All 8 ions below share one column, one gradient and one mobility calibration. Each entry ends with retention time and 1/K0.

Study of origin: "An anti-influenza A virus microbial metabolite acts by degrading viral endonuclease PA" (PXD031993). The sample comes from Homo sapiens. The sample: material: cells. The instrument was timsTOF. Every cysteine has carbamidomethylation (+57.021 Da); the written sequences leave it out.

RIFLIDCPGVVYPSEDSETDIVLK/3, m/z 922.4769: 72.1 min, 1/K0 0.997
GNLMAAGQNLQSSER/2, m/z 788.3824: 27.5 min, 1/K0 1.042
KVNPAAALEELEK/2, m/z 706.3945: 46.0 min, 1/K0 1.007
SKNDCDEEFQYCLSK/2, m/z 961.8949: 28.2 min, 1/K0 1.118
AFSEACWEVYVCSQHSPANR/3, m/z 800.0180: 51.7 min, 1/K0 1.017
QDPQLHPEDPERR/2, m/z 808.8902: 9.5 min, 1/K0 1.037
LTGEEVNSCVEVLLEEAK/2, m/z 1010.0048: 74.0 min, 1/K0 1.194
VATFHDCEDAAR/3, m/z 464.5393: 10.5 min, 1/K0 0.768